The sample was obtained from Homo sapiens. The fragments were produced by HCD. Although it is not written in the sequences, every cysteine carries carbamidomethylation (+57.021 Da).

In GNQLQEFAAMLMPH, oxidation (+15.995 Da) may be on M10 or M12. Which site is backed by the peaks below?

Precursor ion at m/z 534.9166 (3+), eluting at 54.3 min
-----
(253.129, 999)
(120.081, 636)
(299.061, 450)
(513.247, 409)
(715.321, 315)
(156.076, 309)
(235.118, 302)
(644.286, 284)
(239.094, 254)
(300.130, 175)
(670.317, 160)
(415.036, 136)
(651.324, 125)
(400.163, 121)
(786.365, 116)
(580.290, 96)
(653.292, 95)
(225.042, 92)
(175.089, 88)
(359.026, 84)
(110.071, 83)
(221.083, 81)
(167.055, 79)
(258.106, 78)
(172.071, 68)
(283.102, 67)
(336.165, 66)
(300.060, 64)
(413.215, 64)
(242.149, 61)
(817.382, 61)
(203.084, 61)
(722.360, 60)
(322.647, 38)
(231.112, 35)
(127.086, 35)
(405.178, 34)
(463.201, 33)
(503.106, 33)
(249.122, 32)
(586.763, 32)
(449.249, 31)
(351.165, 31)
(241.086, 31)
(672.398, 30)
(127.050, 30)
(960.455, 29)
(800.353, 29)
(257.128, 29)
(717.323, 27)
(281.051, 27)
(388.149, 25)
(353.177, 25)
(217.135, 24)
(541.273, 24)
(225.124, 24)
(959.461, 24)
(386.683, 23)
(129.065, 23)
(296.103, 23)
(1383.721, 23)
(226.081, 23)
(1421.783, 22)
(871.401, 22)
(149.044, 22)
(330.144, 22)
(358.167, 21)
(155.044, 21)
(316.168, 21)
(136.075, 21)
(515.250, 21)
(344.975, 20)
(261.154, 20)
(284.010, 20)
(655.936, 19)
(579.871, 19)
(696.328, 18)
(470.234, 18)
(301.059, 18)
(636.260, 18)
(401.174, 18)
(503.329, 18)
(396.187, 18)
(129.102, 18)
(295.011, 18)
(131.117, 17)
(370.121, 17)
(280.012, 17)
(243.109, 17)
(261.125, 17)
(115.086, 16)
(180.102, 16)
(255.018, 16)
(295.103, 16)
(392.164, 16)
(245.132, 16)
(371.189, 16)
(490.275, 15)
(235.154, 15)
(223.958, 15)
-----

Take y(4)(2+) at 257.128, y(3) at 400.163 and y(4) at 513.247: this evidence fits M12 and not M10. Site assignment: M12 (GNQLQEFAAMLM[Oxidation]PH).

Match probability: 99%
Fragment ions: 110.07 imm. H | 120.08 imm. F | 155.04 b(2)-17 | 156.08 y(1) | 172.07 b(2) | 175.09 int AM-28 | 203.08 int AM | 217.14 int ML-28 | 235.12 y(2)-18 | 242.15 int QL | 243.11 int NQ | 245.13 int ML | 253.13 y(2) | 257.13 y(4)(2+) | 258.11 int QE | 261.13 int LM[Oxidation] | 283.10 b(3)-17 | 300.13 b(3) | 316.17 int AML | 322.65 y(5)(2+) | 336.17 y(3)-64 | 358.17 y(6)(2+) | 371.19 int LQE | 392.16 int MLM[Oxidation] | 396.19 b(4)-17 | 400.16 y(3) | 405.18 int QEF | 413.22 b(4) | 449.25 y(4)-64 | 463.20 int AMLM[Oxidation] | 513.25 y(4) | 541.27 b(5) | 580.29 y(5)-64 | 586.76 y(10)-18(2+) | 644.29 y(5) | 651.32 y(6)-64 | 653.29 b(6)-17 | 670.32 b(6) | 715.32 y(6) | 722.36 y(7)-64 | 786.37 y(7) | 800.35 b(7)-17 | 817.38 b(7) | 871.40 b(8)-17 | 959.46 b(9)